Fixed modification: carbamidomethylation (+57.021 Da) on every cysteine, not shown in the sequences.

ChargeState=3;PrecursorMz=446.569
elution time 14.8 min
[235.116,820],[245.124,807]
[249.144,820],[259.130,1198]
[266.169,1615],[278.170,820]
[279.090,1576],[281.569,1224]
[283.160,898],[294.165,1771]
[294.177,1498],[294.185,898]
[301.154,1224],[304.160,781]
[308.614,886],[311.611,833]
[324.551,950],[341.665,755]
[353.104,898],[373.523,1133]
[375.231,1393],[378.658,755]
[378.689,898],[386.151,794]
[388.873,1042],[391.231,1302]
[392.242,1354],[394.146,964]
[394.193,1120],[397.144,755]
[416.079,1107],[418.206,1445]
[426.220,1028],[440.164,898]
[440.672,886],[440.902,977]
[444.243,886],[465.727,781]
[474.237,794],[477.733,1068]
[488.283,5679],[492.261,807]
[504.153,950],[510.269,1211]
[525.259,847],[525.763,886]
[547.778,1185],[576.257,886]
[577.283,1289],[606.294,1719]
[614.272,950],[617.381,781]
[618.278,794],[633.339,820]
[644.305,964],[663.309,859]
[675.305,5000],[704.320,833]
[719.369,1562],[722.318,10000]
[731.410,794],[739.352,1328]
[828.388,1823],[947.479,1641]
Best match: RHPTDDKPPFK (99%)
Bond coverage: 7 of 10
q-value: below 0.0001
Species: Caulobacter vibrioides
Order not fixed by the main ion series: R1-H2, P3-T4, F10-K11
Annotated peaks: [(294.185, "y2"), (391.231, "y3"), (488.283, "y4"), (731.410, "y6"), (294.165, "b2"), (492.261, "b4"), (722.318, "b6"), (947.479, "b8"), (474.237, "b8^2+"), (704.320, "b6-H2O"), (465.727, "b8-NH3^2+"), (266.169, "a2"), (440.902, "precursor-NH3^3+")]

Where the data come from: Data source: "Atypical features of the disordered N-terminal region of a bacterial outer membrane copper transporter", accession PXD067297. The biological material was derived from Caulobacter vibrioides NA1000. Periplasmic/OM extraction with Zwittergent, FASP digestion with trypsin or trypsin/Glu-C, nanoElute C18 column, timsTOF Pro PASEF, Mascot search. Conditions of this sample: strain: NA1000; medium: PYE. Digestion: trypsin. MS used: timsTOF Pro.